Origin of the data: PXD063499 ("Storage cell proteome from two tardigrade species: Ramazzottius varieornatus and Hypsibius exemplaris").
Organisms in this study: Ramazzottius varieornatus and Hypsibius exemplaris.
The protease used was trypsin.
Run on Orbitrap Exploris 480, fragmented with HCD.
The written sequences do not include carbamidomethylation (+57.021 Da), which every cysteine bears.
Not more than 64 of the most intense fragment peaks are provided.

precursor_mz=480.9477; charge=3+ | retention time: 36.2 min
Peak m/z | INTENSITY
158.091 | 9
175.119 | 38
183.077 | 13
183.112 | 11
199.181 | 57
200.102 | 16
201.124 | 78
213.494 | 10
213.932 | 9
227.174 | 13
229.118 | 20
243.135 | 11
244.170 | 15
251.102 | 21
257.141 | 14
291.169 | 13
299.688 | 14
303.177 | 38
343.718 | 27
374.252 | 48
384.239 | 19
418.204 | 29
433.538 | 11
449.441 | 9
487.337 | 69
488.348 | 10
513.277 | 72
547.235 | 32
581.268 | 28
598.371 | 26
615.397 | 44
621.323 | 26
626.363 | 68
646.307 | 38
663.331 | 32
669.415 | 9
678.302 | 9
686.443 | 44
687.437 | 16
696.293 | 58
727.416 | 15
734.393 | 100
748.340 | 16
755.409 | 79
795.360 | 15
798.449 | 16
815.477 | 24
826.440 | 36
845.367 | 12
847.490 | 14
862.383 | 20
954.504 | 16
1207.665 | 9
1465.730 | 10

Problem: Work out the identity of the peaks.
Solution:
175.119,y1 +R
374.252,y3 +AK
487.337,y4 +L
244.170,y4^2
615.397,y5 +Q
686.443,y6 +A
343.718,y6^2
815.477,y7 +E
384.239,b3 +RQV
513.277,b4 +E
257.141,b4^2
626.363,b5 +L
755.409,b6 +E
826.440,b7 +A
954.504,b8 +Q
158.091,y1-NH3
598.371,y5-NH3
299.688,y5-NH3^2
669.415,y6-NH3
798.449,y7-NH3
727.416,a6
200.102,internal AQ
201.124,internal VE-CO
229.118,internal VE
243.135,internal EL

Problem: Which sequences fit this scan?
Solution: RQVELEAQLAKR
ID confidence: secure
Next best: nothing close

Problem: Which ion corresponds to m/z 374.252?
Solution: Peak m/z 374.252 -> y3: the last 3 residues (AKR), charge 1+.

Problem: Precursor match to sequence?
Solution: The error is +0.3 ppm, given a calculated m/z of 480.9476.